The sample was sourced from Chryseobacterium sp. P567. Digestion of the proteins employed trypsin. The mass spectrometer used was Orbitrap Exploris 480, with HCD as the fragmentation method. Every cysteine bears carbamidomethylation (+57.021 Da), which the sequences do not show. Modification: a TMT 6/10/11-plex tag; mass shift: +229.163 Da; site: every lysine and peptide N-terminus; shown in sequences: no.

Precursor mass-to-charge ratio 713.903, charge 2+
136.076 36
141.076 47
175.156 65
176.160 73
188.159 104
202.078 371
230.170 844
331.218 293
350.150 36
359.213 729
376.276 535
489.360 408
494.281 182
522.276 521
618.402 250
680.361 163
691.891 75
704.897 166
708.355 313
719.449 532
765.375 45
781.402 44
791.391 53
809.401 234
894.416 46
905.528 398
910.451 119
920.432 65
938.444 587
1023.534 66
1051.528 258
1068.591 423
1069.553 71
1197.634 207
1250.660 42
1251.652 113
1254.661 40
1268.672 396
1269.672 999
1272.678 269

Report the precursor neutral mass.
Taking the proton mass 1.00728 off the m/z and then multiplying by 2 gives 1425.791 Da.

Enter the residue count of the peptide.
The peptide is 7 residues long.

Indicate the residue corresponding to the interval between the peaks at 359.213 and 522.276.
The gap amounts to 163.063; the matching residue is tyrosine (Y) at residue mass 163.063.

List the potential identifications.
EYWTEIK [almost certain]

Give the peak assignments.
376.276 is y1, 489.360 is y2, 618.402 is y3, 719.449 is y4, 905.528 is y5, 1068.591 is y6, 359.213 is b1, 522.276 is b2, 708.355 is b3, 809.401 is b4, 938.444 is b5, 1051.528 is b6, 791.391 is b4-H2O, 920.432 is b5-H2O, 331.218 is a1, 494.281 is a2, 680.361 is a3, 910.451 is a5, 1023.534 is a6, 704.897 is precursor-H2O 2+, 350.150 is internal-YW, 136.076 is immonium Y, 230.170 is cleaved tag